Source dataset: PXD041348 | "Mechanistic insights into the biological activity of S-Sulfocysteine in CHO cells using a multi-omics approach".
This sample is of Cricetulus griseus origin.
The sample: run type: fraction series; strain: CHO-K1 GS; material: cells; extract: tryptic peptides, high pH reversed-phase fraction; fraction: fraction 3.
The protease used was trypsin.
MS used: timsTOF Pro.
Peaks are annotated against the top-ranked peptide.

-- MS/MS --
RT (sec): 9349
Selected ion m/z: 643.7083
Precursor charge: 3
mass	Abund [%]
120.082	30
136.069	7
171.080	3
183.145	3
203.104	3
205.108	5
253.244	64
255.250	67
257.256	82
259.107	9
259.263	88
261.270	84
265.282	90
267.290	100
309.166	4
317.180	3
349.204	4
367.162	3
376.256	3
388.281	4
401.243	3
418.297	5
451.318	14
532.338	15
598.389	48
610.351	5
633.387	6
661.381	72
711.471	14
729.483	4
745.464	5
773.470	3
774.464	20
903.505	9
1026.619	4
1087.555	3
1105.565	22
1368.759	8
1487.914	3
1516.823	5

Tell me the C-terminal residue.
Residue: lysine (K).

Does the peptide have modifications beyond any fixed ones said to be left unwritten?
Yes, as follows: a TMTpro tag on the N-terminus and a TMTpro tag on K11.

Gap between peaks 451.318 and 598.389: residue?
Delta = 147.071; match: phenylalanine (F) (residue mass 147.068).

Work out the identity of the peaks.
451.32	y1
598.39	y2
711.47	y3
1026.62	y6
418.30	b1
532.34	b2
661.38	b3
774.46	b4
903.51	b5
1105.57	b7
1087.56	b7-H2O
633.39	a3
120.08	Imm-F

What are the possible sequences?
(tmtpro)-LNELESDLIFK(tmtpro)
Assignment confidence: 99%

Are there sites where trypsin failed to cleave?
It has none.

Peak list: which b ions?
b1, b2, b3, b4, b5 and b7.

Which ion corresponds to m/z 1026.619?
The peak at m/z 1026.619 comes from y6, that is, the last 6 residues (SDLIFK), charge 1+.

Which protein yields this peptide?
Pyridoxal-dependent decarboxylase domain-containing protein 1 (H671_1g2072, A0A061IPF9), residues 552 to 562; the same sequence is also encoded elsewhere (other genes: 4).